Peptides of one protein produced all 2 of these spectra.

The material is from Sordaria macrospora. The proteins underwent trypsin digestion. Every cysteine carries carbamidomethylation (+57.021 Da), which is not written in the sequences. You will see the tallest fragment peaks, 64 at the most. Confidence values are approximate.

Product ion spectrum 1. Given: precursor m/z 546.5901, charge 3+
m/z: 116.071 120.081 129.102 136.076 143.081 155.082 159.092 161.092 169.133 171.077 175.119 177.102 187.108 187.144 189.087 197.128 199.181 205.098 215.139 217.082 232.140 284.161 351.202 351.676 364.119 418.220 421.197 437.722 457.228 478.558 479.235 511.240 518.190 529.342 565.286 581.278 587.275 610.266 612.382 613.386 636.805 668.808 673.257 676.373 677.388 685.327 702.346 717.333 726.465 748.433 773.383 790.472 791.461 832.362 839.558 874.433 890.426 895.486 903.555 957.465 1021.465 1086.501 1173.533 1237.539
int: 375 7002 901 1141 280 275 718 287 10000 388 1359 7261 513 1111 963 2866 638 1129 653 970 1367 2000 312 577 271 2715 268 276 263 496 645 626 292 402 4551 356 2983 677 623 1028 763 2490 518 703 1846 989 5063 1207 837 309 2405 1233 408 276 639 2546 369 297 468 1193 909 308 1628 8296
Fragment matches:
175.119 y1 +R
232.140 y2 +G
418.220 y3 +W
565.286 y4 +F
702.346 y5 +H
351.676 y5^2+
773.383 y6 +A
874.433 y7 +T
437.722 y7^2+
1021.465 y8 +M[Oxidation]
511.240 y8^2+
1237.539 y10 +SE
668.808 y11^2+ +V
717.333 y12^2+ +P
478.558 y12^3+
205.098 b2 +GF
685.327 y5-NH3
957.465 y8-CH4SO
479.235 y8-CH4SO^2+
610.266 y10-H2O^2+
636.805 y11-CH4SO^2+
177.102 a2
169.133 int(PV-CO)
187.108 int(VS)
189.087 int(SE-CO)
197.128 int(PV)
217.082 int(SE)
284.161 int(PVS)
364.119 int(SEM[Oxidation])
120.081 imm F
159.092 imm W
Shortlist:
  GFPVSEM[Oxidation]TAHFWGR (confident, 99%)

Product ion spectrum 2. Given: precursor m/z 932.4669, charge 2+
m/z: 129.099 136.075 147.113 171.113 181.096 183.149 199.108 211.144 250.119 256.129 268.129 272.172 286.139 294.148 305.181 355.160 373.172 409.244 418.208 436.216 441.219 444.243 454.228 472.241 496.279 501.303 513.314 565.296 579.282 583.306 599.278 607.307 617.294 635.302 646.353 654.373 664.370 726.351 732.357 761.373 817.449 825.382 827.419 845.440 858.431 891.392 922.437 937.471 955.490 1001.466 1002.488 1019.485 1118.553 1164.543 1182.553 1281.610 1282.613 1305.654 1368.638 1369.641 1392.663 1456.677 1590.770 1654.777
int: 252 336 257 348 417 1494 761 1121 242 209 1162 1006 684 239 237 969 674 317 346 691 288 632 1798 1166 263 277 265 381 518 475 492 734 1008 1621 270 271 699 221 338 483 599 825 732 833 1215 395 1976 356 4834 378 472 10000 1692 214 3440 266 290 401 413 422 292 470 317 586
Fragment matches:
147.113 y1 +K
294.148 y2 +M[Oxidation]
441.219 y3 +F
825.382 y7
922.437 y8 +P
1019.485 y9 +P
1182.553 y10 +Y
1281.610 y11 +V
1368.638 y12 +S
211.144 b2 +PL
409.244 b4 +PT
496.279 b5 +S
583.306 b6 +S
845.440 b8 +VY
858.431 y8-CH4SO
955.490 y9-CH4SO
1001.466 y9-H2O
1118.553 y10-CH4SO
1164.543 y10-H2O
565.296 b6-H2O
664.370 b7-H2O
827.419 b8-H2O
183.149 a2
817.449 a8
171.113 int(PT-CO)
181.096 int(PT-H2O)
199.108 int(PT)
256.129 int(PSA)
268.129 int(PTS-H2O)
286.139 int(PTS)
373.172 int(PTSS)
472.241 int(PTSSV)
579.282 int(PPPSAE)
635.302 int(PTSSVY)
136.075 imm Y
1282.613 y11 M+1
1369.641 y12 M+1
Shortlist:
  PLPTSSVYPPPSAEFM[Oxidation]K (confident, 99%)

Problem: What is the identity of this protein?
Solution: Lincomycin-condensing protein lmbA (SMACR_04456, A0A8S8ZUP2).

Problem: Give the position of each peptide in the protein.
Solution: PLPTSSVYPPPSAEFMK (2-18), GFPVSEMTAHFWGR (168-181).

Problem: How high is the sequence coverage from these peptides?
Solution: 31 of 603 residues (5%).